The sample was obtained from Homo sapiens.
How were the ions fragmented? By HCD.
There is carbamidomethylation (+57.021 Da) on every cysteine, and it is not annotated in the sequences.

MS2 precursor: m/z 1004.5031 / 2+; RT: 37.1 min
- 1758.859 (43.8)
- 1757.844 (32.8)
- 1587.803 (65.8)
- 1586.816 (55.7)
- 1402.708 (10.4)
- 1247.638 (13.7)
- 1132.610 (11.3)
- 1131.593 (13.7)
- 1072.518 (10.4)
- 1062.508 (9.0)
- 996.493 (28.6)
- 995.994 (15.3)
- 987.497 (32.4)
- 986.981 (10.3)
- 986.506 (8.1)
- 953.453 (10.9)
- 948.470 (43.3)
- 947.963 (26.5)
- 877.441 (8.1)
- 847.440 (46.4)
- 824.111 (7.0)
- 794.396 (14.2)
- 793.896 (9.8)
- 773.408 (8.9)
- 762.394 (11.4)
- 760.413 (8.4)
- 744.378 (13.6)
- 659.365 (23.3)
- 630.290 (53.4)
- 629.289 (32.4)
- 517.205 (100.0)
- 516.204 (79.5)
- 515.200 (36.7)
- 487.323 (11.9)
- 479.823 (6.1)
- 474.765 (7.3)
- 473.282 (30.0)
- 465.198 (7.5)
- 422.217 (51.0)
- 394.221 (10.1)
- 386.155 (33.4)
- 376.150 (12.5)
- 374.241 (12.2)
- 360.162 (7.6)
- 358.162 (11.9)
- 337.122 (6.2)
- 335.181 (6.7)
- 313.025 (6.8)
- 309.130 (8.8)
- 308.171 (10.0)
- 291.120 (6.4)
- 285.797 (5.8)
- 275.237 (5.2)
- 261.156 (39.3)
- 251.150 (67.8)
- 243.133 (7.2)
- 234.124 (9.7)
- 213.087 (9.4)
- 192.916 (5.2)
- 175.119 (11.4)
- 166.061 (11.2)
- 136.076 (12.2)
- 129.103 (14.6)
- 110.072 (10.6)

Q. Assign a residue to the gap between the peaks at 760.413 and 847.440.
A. They sit 87.027 apart, and that matches serine (S) (residue mass 87.032).

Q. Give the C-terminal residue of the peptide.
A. Arginine, R.

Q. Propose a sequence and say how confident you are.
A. IHGNPSGVDNAVSTWGGALR
Estimated confidence: almost certain

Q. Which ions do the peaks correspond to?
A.
- imm H, 110.072
- y1, 175.119
- b2, 251.150
- b3, 308.171
- int(HGN), 309.130
- a4, 394.221
- b4, 422.217
- y5, 473.282
- y6, 659.365
- b8-18, 744.378
- y7, 760.413
- b8, 762.394
- y16^2, 793.896
- y16^2 isotope, 794.396
- y8, 847.440
- y19^2, 947.963
- y19^2 isotope, 948.470
- precursor-17^2, 995.994
- precursor-17^2 isotope, 996.493
- b11, 1062.508
- y11, 1131.593
- y14, 1402.708
- y16, 1586.816
- y18, 1757.844
- y18 isotope, 1758.859

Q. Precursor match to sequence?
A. m/z calculated: 1004.5034. Resulting error: -0.3 ppm.

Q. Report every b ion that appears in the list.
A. b2, b3, b4, b8 and b11.